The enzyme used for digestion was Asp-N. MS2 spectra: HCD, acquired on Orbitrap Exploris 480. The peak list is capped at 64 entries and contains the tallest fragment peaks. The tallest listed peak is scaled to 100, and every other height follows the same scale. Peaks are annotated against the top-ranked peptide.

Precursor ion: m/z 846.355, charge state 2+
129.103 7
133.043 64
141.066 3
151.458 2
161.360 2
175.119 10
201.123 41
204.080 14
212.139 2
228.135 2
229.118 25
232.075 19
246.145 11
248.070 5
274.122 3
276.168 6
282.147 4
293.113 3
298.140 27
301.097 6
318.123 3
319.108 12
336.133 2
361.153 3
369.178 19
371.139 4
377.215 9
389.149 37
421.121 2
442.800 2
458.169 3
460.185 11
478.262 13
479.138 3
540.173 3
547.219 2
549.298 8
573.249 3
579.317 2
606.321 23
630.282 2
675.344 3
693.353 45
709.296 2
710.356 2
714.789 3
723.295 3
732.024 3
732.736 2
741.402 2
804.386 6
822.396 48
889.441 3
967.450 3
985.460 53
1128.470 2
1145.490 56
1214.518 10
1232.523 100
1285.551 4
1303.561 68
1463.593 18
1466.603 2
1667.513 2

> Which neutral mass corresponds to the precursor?
The calculation (m/z − 1.00728) × 2 returns 1690.695 Da.

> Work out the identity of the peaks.
175.119: y1 +R
276.168: y2 +T
377.215: y3 +T
478.262: y4 +T
549.298: y5 +A
606.321: y6 +G
693.353: y7 +S
822.396: y8 +E
985.460: y9 +Y
1145.490: y10 +C(cam)
573.249: y10++
1232.523: y11 +S
1303.561: y12 +A
1463.593: y13 +C(cam)
229.118: b2 +DL
389.149: b3 +C(cam)
460.185: b4 +A
547.219: b5 +S
675.344: y7-H2O
804.386: y8-H2O
967.450: y9-H2O
1128.470: y10-NH3
1214.518: y11-H2O
1285.551: y12-H2O
723.295: y13-H2O++
371.139: b3-H2O
201.123: a2
361.153: a3
204.080: int. C(cam)A-CO
232.075: int. C(cam)A
248.070: int. SC(cam)
274.122: int. LC(cam)
293.113: int. YE
301.097: int. C(cam)AS-H2O
319.108: int. C(cam)AS
479.138: int. C(cam)ASC(cam)
540.173: int. SC(cam)YE
133.043: imm. C(cam)

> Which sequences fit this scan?
DLC(cam)ASC(cam)YESGATTTR (confidence 0.99)

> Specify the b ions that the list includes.
b2, b3, b4 and b5.

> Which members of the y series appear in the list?
y1, y2, y3, y4, y5, y6, y7, y8, y9, y10, y11, y12 and y13.